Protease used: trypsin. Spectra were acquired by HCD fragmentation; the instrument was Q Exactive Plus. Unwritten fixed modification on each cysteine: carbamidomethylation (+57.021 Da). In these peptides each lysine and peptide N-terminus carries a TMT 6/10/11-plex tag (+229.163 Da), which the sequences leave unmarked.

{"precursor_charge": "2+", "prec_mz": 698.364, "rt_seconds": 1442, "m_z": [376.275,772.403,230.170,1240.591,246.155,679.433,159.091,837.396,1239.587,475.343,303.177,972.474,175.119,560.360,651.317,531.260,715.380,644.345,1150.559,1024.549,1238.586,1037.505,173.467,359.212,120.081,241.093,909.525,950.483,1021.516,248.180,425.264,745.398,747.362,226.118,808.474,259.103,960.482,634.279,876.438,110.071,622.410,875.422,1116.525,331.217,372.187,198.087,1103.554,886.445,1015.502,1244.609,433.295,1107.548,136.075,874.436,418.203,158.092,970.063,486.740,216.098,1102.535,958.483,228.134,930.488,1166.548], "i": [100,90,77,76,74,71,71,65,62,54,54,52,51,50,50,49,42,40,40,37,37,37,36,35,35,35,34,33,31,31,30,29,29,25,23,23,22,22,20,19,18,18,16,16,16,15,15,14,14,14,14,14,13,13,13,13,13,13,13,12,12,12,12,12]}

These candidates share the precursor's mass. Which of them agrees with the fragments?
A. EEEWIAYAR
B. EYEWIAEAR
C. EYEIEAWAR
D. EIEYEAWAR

Choose B, EYEWIAEAR.

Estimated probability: 90%
Fragment annotation: 175.12 is y1 +R, 246.16 is y2 +A, 745.40 is y6, 874.44 is y7 +E, 1037.51 is y8 +Y, 359.21 is b1 +E, 651.32 is b3 +YE, 837.40 is b4 +W, 950.48 is b5 +I, 1021.52 is b6 +A, 1150.56 is b7 +E, 158.09 is y1-NH3, 331.22 is a1, 136.08 is Imm-Y, 159.09 is Imm-W, 230.17 is tag ion